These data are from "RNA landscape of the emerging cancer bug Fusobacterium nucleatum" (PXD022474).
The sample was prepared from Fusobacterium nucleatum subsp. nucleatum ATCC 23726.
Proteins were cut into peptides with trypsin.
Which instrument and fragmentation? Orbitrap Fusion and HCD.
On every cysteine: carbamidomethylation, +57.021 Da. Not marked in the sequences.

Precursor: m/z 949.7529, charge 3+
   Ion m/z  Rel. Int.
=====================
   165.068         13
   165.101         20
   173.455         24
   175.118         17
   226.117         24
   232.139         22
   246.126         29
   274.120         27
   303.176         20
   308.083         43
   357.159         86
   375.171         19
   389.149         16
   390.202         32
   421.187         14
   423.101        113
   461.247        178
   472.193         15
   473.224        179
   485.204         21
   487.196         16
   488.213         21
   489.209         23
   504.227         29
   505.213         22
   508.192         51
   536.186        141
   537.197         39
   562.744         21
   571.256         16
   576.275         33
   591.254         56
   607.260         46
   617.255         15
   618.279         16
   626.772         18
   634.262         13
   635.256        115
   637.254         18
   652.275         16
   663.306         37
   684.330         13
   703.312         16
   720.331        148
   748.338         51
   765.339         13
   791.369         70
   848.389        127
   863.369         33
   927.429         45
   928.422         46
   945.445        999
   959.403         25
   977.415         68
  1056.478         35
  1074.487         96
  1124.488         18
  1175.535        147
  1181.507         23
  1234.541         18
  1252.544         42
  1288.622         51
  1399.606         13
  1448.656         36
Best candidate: M[Oxidation]CDLVLDGGFGAFCLTEPGAGSDASAGR (99%)
Modifications: oxidation on M1; Calculated monoisotopic mass: 2846.2310 Da; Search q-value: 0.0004; From protein: Acyl-CoA dehydrogenase, C-terminal domain protein (acdA, D5REL3); Protein's organism: Fusobacterium nucleatum; Order not shown by the fragments: M1-D3, A24-S25
Fragment matches:
y1: 175.118
y2: 232.139
y3: 303.176
y5: 461.247
y6: 576.275
y7: 663.306
y8: 720.331
y9: 791.369
y10: 848.389
y11: 945.445
y11++: 473.224
y12: 1074.487
y13: 1175.535
y14: 1288.622
y15: 1448.656
b3: 423.101
b4: 536.186
b5: 635.256
b6: 748.338
b7: 863.369
b9: 977.415
b10: 1124.488
b11: 1181.507
b12: 1252.544
b13: 1399.606
y8-NH3: 703.312
y11-H2O: 927.429
y11-NH3: 928.422
y12-H2O: 1056.478
b5-CH4SO: 571.256
b5-H2O: 617.255
b9-H2O: 959.403
b12-H2O: 1234.541
a4: 508.192
a5: 607.260
int. PGA: 226.117
int. CLT-H2O: 357.159
int. CLT: 375.171
int. CDL: 389.149
int. PGAGSD: 485.204